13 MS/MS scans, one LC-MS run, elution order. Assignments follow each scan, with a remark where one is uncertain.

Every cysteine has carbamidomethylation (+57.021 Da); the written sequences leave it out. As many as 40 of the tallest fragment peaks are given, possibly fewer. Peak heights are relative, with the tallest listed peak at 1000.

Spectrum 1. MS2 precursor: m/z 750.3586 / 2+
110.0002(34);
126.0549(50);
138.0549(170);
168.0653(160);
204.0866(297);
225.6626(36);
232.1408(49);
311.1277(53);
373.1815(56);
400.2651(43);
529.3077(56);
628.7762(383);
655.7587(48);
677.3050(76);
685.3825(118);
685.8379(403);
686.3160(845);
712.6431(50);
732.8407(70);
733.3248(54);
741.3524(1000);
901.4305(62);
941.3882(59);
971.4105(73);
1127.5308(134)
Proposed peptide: ESRPENEEERPK, confident
Modifications: none; Chemical formula: C60H98N20O25; Monoisotopic mass: 1498.7012 Da; Explained intensity: 52%
Marked peaks:
110.0002(34) "unknown";
126.0549(50) "unknown";
138.0549(170) "unknown";
168.0653(160) "unknown";
204.0866(297) "unknown";
225.6626(36) "unknown";
232.1408(49) "unknown";
311.1277(53) "unknown";
373.1815(56) "b3";
400.2651(43) "y3";
529.3077(56) "y4";
628.7762(383) "b10 2+";
655.7587(48) "unknown";
677.3050(76) "b11 2+";
685.3825(118) "unknown";
685.8379(403) "y11 2+";
686.3160(845) "unknown";
712.6431(50) "unknown";
732.8407(70) "unknown";
733.3248(54) "unknown";
741.3524(1000) "prec-H2O 2+";
901.4305(62) "y7";
941.3882(59) "unknown";
971.4105(73) "b8";
1127.5308(134) "y9"

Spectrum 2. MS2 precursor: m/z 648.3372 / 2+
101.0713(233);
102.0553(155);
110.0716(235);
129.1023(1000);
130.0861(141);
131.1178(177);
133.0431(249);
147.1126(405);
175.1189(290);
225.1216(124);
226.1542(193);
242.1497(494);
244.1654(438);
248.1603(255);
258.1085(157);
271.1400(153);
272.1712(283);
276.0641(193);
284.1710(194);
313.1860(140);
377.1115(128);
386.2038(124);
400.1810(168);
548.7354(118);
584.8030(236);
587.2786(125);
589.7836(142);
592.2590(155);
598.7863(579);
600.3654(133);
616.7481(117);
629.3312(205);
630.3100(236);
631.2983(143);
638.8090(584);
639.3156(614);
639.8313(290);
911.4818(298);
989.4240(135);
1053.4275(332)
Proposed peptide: KAAGAEGAEPAAPR, possible
Marked peaks:
101.0713(233) "unknown";
102.0553(155) "imm. E";
110.0716(235) "unknown";
129.1023(1000) "unknown";
130.0861(141) "unknown";
131.1178(177) "unknown";
133.0431(249) "unknown";
147.1126(405) "unknown";
175.1189(290) "y1";
225.1216(124) "unknown";
226.1542(193) "unknown";
242.1497(494) "unknown";
244.1654(438) "unknown";
248.1603(255) "unknown";
258.1085(157) "unknown";
271.1400(153) "unknown";
272.1712(283) "y2";
276.0641(193) "unknown";
284.1710(194) "unknown";
313.1860(140) "unknown";
377.1115(128) "unknown";
386.2038(124) "unknown";
400.1810(168) "unknown";
548.7354(118) "unknown";
584.8030(236) "unknown";
587.2786(125) "unknown";
589.7836(142) "unknown";
592.2590(155) "unknown";
598.7863(579) "unknown";
600.3654(133) "unknown";
616.7481(117) "unknown";
629.3312(205) "unknown";
630.3100(236) "unknown";
631.2983(143) "unknown";
638.8090(584) "unknown";
639.3156(614) "b8-NH3";
639.8313(290) "prec-NH3 2+";
911.4818(298) "unknown";
989.4240(135) "unknown";
1053.4275(332) "unknown"

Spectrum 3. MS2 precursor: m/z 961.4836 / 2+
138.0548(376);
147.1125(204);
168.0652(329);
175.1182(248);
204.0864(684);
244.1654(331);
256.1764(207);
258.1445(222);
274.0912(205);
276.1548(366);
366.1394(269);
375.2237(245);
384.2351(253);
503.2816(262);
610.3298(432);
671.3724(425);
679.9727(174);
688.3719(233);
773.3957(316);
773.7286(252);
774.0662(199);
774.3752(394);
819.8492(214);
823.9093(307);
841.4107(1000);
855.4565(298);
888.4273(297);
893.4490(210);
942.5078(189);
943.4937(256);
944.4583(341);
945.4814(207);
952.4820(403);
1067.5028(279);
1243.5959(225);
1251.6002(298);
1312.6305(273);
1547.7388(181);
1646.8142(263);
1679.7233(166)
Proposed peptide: VRQPEGPESSPSPAGAVEK, confident
Modifications: none; Chemical formula: C81H132N24O30; Monoisotopic mass: 1920.9541 Da; Explained intensity: 48%
Marked peaks:
138.0548(376) "unknown";
147.1125(204) "y1";
168.0652(329) "unknown";
175.1182(248) "unknown";
204.0864(684) "unknown";
244.1654(331) "unknown";
256.1764(207) "b2";
258.1445(222) "y2-H2O";
274.0912(205) "unknown";
276.1548(366) "y2";
366.1394(269) "unknown";
375.2237(245) "y3";
384.2351(253) "b3";
503.2816(262) "y5";
610.3298(432) "b5";
671.3724(425) "y7";
679.9727(174) "unknown";
688.3719(233) "unknown";
773.3957(316) "unknown";
773.7286(252) "unknown";
774.0662(199) "unknown";
774.3752(394) "b16 2+";
819.8492(214) "unknown";
823.9093(307) "b17 2+";
841.4107(1000) "unknown";
855.4565(298) "y9";
888.4273(297) "b18 2+";
893.4490(210) "b8";
942.5078(189) "unknown";
943.4937(256) "unknown";
944.4583(341) "unknown";
945.4814(207) "unknown";
952.4820(403) "prec-H2O 2+";
1067.5028(279) "b10";
1243.5959(225) "unknown";
1251.6002(298) "b12";
1312.6305(273) "y14";
1547.7388(181) "b16";
1646.8142(263) "b17";
1679.7233(166) "unknown"

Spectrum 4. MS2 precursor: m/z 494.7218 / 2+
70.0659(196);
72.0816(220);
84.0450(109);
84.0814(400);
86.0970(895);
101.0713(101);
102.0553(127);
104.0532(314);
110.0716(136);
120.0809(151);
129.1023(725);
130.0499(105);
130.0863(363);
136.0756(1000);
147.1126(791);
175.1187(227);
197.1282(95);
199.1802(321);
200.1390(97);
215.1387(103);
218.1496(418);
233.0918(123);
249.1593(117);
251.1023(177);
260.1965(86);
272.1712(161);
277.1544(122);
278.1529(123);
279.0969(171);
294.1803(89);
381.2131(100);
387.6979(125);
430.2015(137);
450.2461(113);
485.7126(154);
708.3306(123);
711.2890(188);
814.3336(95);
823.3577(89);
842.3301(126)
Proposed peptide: (pyro)-QNMTTDAPK, unlikely
Marked peaks:
70.0659(196) "imm. P";
72.0816(220) "unknown";
84.0450(109) "a1";
84.0814(400) "imm. K-NH3";
86.0970(895) "unknown";
101.0713(101) "imm. Q";
102.0553(127) "unknown";
104.0532(314) "imm. M";
110.0716(136) "unknown";
120.0809(151) "unknown";
129.1023(725) "y1-H2O";
130.0499(105) "unknown";
130.0863(363) "y1-NH3";
136.0756(1000) "unknown";
147.1126(791) "y1";
175.1187(227) "unknown";
197.1282(95) "unknown";
199.1802(321) "unknown";
200.1390(97) "unknown";
215.1387(103) "unknown";
218.1496(418) "unknown";
233.0918(123) "unknown";
249.1593(117) "unknown";
251.1023(177) "unknown";
260.1965(86) "unknown";
272.1712(161) "unknown";
277.1544(122) "unknown";
278.1529(123) "unknown";
279.0969(171) "unknown";
294.1803(89) "unknown";
381.2131(100) "unknown";
387.6979(125) "unknown";
430.2015(137) "y8-H2O 2+";
450.2461(113) "unknown";
485.7126(154) "prec-H2O 2+";
708.3306(123) "unknown";
711.2890(188) "unknown";
814.3336(95) "unknown";
823.3577(89) "unknown";
842.3301(126) "b8"

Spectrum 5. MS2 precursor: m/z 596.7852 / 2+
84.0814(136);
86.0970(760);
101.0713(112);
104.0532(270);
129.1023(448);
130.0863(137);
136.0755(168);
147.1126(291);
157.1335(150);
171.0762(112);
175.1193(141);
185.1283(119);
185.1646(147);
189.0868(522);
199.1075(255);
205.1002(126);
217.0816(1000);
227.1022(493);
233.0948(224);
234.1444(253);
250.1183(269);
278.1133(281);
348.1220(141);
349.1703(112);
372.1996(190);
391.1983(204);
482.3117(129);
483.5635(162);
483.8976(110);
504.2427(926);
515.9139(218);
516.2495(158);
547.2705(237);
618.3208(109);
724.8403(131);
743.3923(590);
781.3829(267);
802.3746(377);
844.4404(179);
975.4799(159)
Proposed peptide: NYIPPSDMQK, likely; or SEMTPEELQK at M+1, unlikely
Different peptides fit this precursor.
Marked peaks for the first candidate:
84.0814(136) "imm. K-NH3";
86.0970(760) "imm. L/I";
101.0713(112) "imm. Q";
104.0532(270) "imm. M";
129.1023(448) "y1-H2O";
130.0863(137) "y1-NH3";
136.0755(168) "imm. Y";
147.1126(291) "y1";
157.1335(150) "unknown";
171.0762(112) "unknown";
175.1193(141) "unknown";
185.1283(119) "unknown";
185.1646(147) "unknown";
189.0868(522) "unknown";
199.1075(255) "unknown";
205.1002(126) "unknown";
217.0816(1000) "unknown";
227.1022(493) "unknown";
233.0948(224) "unknown";
234.1444(253) "unknown";
250.1183(269) "a2";
278.1133(281) "b2";
348.1220(141) "unknown";
349.1703(112) "unknown";
372.1996(190) "unknown";
391.1983(204) "b3";
482.3117(129) "unknown";
483.5635(162) "unknown";
483.8976(110) "unknown";
504.2427(926) "unknown";
515.9139(218) "unknown";
516.2495(158) "unknown";
547.2705(237) "unknown";
618.3208(109) "unknown";
724.8403(131) "unknown";
743.3923(590) "unknown";
781.3829(267) "unknown";
802.3746(377) "y7";
844.4404(179) "unknown";
975.4799(159) "unknown"

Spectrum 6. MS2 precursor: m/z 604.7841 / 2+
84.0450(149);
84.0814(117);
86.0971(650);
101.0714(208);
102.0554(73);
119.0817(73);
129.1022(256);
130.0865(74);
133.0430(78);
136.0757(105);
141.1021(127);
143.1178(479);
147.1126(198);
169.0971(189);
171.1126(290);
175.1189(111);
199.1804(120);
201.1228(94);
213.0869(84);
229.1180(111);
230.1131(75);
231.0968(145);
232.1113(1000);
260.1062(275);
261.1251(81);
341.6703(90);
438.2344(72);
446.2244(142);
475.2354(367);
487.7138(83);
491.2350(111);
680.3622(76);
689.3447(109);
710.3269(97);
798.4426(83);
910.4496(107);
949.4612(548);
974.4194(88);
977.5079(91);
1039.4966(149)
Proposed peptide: CVPYVDAEQK, probable
Modifications: only the fixed ones; Chemical formula: C52H81N13O18S; Monoisotopic mass: 1207.5543 Da; Explained intensity: 48%
Marked peaks:
84.0450(149) "imm. E-H2O";
84.0814(117) "imm. K-NH3";
86.0971(650) "unknown";
101.0714(208) "imm. Q";
102.0554(73) "imm. E";
119.0817(73) "unknown";
129.1022(256) "y1-H2O";
130.0865(74) "y1-NH3";
133.0430(78) "a1";
136.0757(105) "imm. Y";
141.1021(127) "unknown";
143.1178(479) "unknown";
147.1126(198) "y1";
169.0971(189) "unknown";
171.1126(290) "unknown";
175.1189(111) "unknown";
199.1804(120) "unknown";
201.1228(94) "unknown";
213.0869(84) "unknown";
229.1180(111) "unknown";
230.1131(75) "unknown";
231.0968(145) "unknown";
232.1113(1000) "a2";
260.1062(275) "b2";
261.1251(81) "unknown";
341.6703(90) "unknown";
438.2344(72) "unknown";
446.2244(142) "unknown";
475.2354(367) "y8 2+";
487.7138(83) "unknown";
491.2350(111) "unknown";
680.3622(76) "unknown";
689.3447(109) "y6";
710.3269(97) "unknown";
798.4426(83) "unknown";
910.4496(107) "unknown";
949.4612(548) "y8";
974.4194(88) "unknown";
977.5079(91) "unknown";
1039.4966(149) "unknown"

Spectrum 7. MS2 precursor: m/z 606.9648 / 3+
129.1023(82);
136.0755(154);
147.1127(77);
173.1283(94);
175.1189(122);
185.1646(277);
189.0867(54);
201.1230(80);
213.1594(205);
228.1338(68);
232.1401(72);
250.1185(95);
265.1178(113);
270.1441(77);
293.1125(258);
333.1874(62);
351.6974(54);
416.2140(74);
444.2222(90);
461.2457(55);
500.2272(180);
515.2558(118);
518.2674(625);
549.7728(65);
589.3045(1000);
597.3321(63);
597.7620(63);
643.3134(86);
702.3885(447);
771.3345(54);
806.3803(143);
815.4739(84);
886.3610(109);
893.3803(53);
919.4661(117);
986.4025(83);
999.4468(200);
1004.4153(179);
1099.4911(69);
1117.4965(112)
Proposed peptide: TSVQTEDDQLIAGQSAR, confident
Modifications: none; Chemical formula: C73H123N23O31; Monoisotopic mass: 1817.8755 Da; Explained intensity: 54%
Marked peaks:
129.1023(82) "unknown";
136.0755(154) "unknown";
147.1127(77) "unknown";
173.1283(94) "unknown";
175.1189(122) "y1";
185.1646(277) "unknown";
189.0867(54) "b2";
201.1230(80) "unknown";
213.1594(205) "unknown";
228.1338(68) "internal VQ";
232.1401(72) "unknown";
250.1185(95) "unknown";
265.1178(113) "unknown";
270.1441(77) "b3-H2O";
293.1125(258) "unknown";
333.1874(62) "y3";
351.6974(54) "y7 2+";
416.2140(74) "b4";
444.2222(90) "y4-NH3";
461.2457(55) "y4";
500.2272(180) "unknown";
515.2558(118) "unknown";
518.2674(625) "y5";
549.7728(65) "unknown";
589.3045(1000) "y6";
597.3321(63) "unknown";
597.7620(63) "unknown";
643.3134(86) "unknown";
702.3885(447) "y7";
771.3345(54) "unknown";
806.3803(143) "unknown";
815.4739(84) "y8";
886.3610(109) "unknown";
893.3803(53) "unknown";
919.4661(117) "unknown";
986.4025(83) "b9-H2O";
999.4468(200) "unknown";
1004.4153(179) "b9";
1099.4911(69) "b10-H2O";
1117.4965(112) "b10"

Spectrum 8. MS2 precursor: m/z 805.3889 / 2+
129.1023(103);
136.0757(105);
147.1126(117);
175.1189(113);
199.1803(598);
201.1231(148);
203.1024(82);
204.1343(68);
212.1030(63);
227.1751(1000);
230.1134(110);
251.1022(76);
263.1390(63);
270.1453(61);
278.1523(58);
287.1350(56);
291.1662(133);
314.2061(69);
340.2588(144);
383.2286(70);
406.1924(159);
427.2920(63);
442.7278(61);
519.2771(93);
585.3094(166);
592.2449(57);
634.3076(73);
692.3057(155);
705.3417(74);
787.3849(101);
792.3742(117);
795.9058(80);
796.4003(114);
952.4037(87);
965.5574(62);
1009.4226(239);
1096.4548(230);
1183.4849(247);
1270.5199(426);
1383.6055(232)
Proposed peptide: ILLSSSGCSADIDSGK, confident
Modifications: only the fixed ones; Chemical formula: C65H112N18O27S; Monoisotopic mass: 1608.7665 Da; Explained intensity: 76%
Marked peaks:
129.1023(103) "y1-H2O";
136.0757(105) "unknown";
147.1126(117) "y1";
175.1189(113) "unknown";
199.1803(598) "a2";
201.1231(148) "internal LS";
203.1024(82) "unknown";
204.1343(68) "y2";
212.1030(63) "unknown";
227.1751(1000) "b2";
230.1134(110) "unknown";
251.1022(76) "unknown";
263.1390(63) "unknown";
270.1453(61) "unknown";
278.1523(58) "unknown";
287.1350(56) "unknown";
291.1662(133) "y3";
314.2061(69) "internal LLS";
340.2588(144) "b3";
383.2286(70) "unknown";
406.1924(159) "y4";
427.2920(63) "b4";
442.7278(61) "unknown";
519.2771(93) "y5";
585.3094(166) "unknown";
592.2449(57) "y12 2+";
634.3076(73) "y6";
692.3057(155) "y14 2+";
705.3417(74) "y7";
787.3849(101) "unknown";
792.3742(117) "y8";
795.9058(80) "unknown";
796.4003(114) "unknown";
952.4037(87) "y9";
965.5574(62) "unknown";
1009.4226(239) "y10";
1096.4548(230) "y11";
1183.4849(247) "y12";
1270.5199(426) "y13";
1383.6055(232) "y14"

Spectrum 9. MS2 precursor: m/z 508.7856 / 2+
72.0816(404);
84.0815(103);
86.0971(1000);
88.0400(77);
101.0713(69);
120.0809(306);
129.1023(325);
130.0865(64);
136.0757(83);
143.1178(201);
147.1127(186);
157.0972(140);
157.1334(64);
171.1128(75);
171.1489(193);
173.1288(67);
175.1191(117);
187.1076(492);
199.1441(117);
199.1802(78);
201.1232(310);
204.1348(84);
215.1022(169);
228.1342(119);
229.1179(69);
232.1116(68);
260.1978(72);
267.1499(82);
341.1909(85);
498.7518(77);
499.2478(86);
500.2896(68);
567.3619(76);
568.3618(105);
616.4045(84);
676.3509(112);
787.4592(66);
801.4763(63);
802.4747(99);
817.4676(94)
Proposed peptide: GVALSLDDVK, probable
Modifications: none; Chemical formula: C44H77N11O16; Monoisotopic mass: 1015.5550 Da; Explained intensity: 41%
Marked peaks:
72.0816(404) "imm. V";
84.0815(103) "imm. K-NH3";
86.0971(1000) "imm. L/I";
88.0400(77) "imm. D";
101.0713(69) "unknown";
120.0809(306) "unknown";
129.1023(325) "a2";
130.0865(64) "y1-NH3";
136.0757(83) "unknown";
143.1178(201) "unknown";
147.1127(186) "y1";
157.0972(140) "b2";
157.1334(64) "unknown";
171.1128(75) "unknown";
171.1489(193) "unknown";
173.1288(67) "unknown";
175.1191(117) "unknown";
187.1076(492) "unknown";
199.1441(117) "unknown";
199.1802(78) "unknown";
201.1232(310) "unknown";
204.1348(84) "unknown";
215.1022(169) "unknown";
228.1342(119) "b3";
229.1179(69) "unknown";
232.1116(68) "unknown";
260.1978(72) "unknown";
267.1499(82) "unknown";
341.1909(85) "unknown";
498.7518(77) "unknown";
499.2478(86) "unknown";
500.2896(68) "unknown";
567.3619(76) "unknown";
568.3618(105) "unknown";
616.4045(84) "unknown";
676.3509(112) "y6";
787.4592(66) "unknown";
801.4763(63) "unknown";
802.4747(99) "unknown";
817.4676(94) "unknown"

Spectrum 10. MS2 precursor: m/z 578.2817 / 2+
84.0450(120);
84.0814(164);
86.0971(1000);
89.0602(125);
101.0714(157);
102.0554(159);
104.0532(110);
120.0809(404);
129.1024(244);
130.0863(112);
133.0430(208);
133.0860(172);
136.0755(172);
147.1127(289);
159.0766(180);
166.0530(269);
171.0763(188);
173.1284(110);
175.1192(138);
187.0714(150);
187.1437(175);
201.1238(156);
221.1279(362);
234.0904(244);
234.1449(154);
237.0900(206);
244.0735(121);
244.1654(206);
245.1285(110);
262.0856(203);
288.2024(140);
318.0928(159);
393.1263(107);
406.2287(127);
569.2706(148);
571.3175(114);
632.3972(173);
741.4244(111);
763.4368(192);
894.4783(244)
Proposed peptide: CTMMLLTASK, confident
Modifications: only the fixed ones; Chemical formula: C47H86N12O15S3; Monoisotopic mass: 1154.5498 Da; Explained intensity: 51%
Marked peaks:
84.0450(120) "unknown";
84.0814(164) "imm. K-NH3";
86.0971(1000) "imm. L/I";
89.0602(125) "unknown";
101.0714(157) "unknown";
102.0554(159) "unknown";
104.0532(110) "imm. M";
120.0809(404) "unknown";
129.1024(244) "y1-H2O";
130.0863(112) "y1-NH3";
133.0430(208) "a1";
133.0860(172) "unknown";
136.0755(172) "unknown";
147.1127(289) "y1";
159.0766(180) "internal AS";
166.0530(269) "unknown";
171.0763(188) "unknown";
173.1284(110) "unknown";
175.1192(138) "unknown";
187.0714(150) "unknown";
187.1437(175) "unknown";
201.1238(156) "unknown";
221.1279(362) "unknown";
234.0904(244) "a2";
234.1449(154) "y2";
237.0900(206) "unknown";
244.0735(121) "b2-H2O";
244.1654(206) "unknown";
245.1285(110) "unknown";
262.0856(203) "b2";
288.2024(140) "unknown";
318.0928(159) "unknown";
393.1263(107) "b3";
406.2287(127) "y4";
569.2706(148) "prec-H2O 2+";
571.3175(114) "unknown";
632.3972(173) "y6";
741.4244(111) "unknown";
763.4368(192) "y7";
894.4783(244) "y8"

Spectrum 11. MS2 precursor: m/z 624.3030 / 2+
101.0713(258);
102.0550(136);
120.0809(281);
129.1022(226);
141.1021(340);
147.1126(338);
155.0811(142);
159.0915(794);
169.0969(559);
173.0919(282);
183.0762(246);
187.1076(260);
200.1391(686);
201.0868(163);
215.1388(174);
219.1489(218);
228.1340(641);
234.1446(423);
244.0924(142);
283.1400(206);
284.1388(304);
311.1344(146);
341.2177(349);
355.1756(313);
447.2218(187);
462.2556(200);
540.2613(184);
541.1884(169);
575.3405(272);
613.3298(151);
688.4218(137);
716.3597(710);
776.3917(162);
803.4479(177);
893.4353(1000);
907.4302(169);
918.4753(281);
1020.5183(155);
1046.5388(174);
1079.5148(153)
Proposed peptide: APWPGDFGTTAK, probable
Modifications: none; Chemical formula: C58H82N14O17; Monoisotopic mass: 1246.5982 Da; Explained intensity: 42%
Marked peaks:
101.0713(258) "unknown";
102.0550(136) "unknown";
120.0809(281) "imm. F";
129.1022(226) "y1-H2O";
141.1021(340) "a2";
147.1126(338) "y1";
155.0811(142) "unknown";
159.0915(794) "imm. W";
169.0969(559) "b2";
173.0919(282) "unknown";
183.0762(246) "unknown";
187.1076(260) "unknown";
200.1391(686) "y2-H2O";
201.0868(163) "unknown";
215.1388(174) "unknown";
219.1489(218) "unknown";
228.1340(641) "unknown";
234.1446(423) "unknown";
244.0924(142) "unknown";
283.1400(206) "unknown";
284.1388(304) "unknown";
311.1344(146) "unknown";
341.2177(349) "unknown";
355.1756(313) "b3";
447.2218(187) "y9 2+";
462.2556(200) "unknown";
540.2613(184) "y10 2+";
541.1884(169) "unknown";
575.3405(272) "unknown";
613.3298(151) "unknown";
688.4218(137) "unknown";
716.3597(710) "unknown";
776.3917(162) "unknown";
803.4479(177) "unknown";
893.4353(1000) "y9";
907.4302(169) "unknown";
918.4753(281) "unknown";
1020.5183(155) "unknown";
1046.5388(174) "unknown";
1079.5148(153) "y10"

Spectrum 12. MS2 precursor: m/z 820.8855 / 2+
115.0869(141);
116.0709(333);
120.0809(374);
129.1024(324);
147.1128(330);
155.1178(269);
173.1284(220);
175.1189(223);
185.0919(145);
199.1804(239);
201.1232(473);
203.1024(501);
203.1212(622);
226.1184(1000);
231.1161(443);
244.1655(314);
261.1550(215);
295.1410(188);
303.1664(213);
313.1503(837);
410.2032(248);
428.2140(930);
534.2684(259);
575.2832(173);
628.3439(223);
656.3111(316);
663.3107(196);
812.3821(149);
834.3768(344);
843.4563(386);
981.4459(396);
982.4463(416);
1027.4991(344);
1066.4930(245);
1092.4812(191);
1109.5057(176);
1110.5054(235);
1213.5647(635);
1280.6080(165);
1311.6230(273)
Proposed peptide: ADPHLEFQQFPQSP, probable
Modifications: none; Chemical formula: C75H105N19O23; Monoisotopic mass: 1639.7631 Da; Explained intensity: 37%
Marked peaks:
115.0869(141) "unknown";
116.0709(333) "y1";
120.0809(374) "imm. F";
129.1024(324) "unknown";
147.1128(330) "unknown";
155.1178(269) "unknown";
173.1284(220) "unknown";
175.1189(223) "unknown";
185.0919(145) "y2-H2O";
199.1804(239) "unknown";
201.1232(473) "unknown";
203.1024(501) "y2";
203.1212(622) "unknown";
226.1184(1000) "unknown";
231.1161(443) "unknown";
244.1655(314) "unknown";
261.1550(215) "unknown";
295.1410(188) "unknown";
303.1664(213) "unknown";
313.1503(837) "y3-H2O";
410.2032(248) "y4-H2O";
428.2140(930) "y4";
534.2684(259) "b5";
575.2832(173) "y5";
628.3439(223) "unknown";
656.3111(316) "unknown";
663.3107(196) "b6";
812.3821(149) "prec-NH3 2+";
834.3768(344) "unknown";
843.4563(386) "unknown";
981.4459(396) "unknown";
982.4463(416) "unknown";
1027.4991(344) "unknown";
1066.4930(245) "b9";
1092.4812(191) "unknown";
1109.5057(176) "unknown";
1110.5054(235) "unknown";
1213.5647(635) "b10";
1280.6080(165) "unknown";
1311.6230(273) "unknown"

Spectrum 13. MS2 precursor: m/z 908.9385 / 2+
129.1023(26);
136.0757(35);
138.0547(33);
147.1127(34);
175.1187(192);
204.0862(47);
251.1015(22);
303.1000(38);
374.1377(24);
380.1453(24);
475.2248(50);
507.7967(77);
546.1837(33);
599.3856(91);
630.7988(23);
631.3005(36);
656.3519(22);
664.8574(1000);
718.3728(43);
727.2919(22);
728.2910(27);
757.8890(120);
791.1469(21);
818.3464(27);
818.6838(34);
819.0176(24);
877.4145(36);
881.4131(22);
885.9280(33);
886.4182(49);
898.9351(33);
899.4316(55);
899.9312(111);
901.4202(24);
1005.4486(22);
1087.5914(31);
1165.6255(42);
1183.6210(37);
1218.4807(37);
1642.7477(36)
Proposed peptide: (ac)-MEADGAGEQMRPLLTR, probable
Modifications: acetylation on the N-terminus; Chemical formula: C74H125N23O26S2; Monoisotopic mass: 1815.8608 Da; Explained intensity: 67%
Marked peaks:
129.1023(26) "unknown";
136.0757(35) "unknown";
138.0547(33) "unknown";
147.1127(34) "unknown";
175.1187(192) "y1";
204.0862(47) "unknown";
251.1015(22) "unknown";
303.1000(38) "b2";
374.1377(24) "b3";
380.1453(24) "unknown";
475.2248(50) "unknown";
507.7967(77) "y8 2+";
546.1837(33) "b5";
599.3856(91) "y5";
630.7988(23) "unknown";
631.3005(36) "unknown";
656.3519(22) "unknown";
664.8574(1000) "y12 2+";
718.3728(43) "unknown";
727.2919(22) "unknown";
728.2910(27) "unknown";
757.8890(120) "y14 2+";
791.1469(21) "unknown";
818.3464(27) "unknown";
818.6838(34) "unknown";
819.0176(24) "unknown";
877.4145(36) "unknown";
881.4131(22) "unknown";
885.9280(33) "unknown";
886.4182(49) "unknown";
898.9351(33) "unknown";
899.4316(55) "unknown";
899.9312(111) "prec-H2O 2+";
901.4202(24) "unknown";
1005.4486(22) "unknown";
1087.5914(31) "unknown";
1165.6255(42) "unknown";
1183.6210(37) "y10-NH3";
1218.4807(37) "b11";
1642.7477(36) "b15"

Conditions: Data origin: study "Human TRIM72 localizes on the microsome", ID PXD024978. The sample material stems from Homo sapiens. Recorded for this sample: strain: HEK293T; material: TRIM72-bound microvesicle fraction (size exclusion chromatography); genotype: overexpression of 2xStrep-tagged human TRIM72; time: 48 h after transfection; extract: streptactin affinity purification and size exclusion fraction, FASP digest. Peptides were generated by digestion with trypsin. Run on Q Exactive, fragmented with HCD.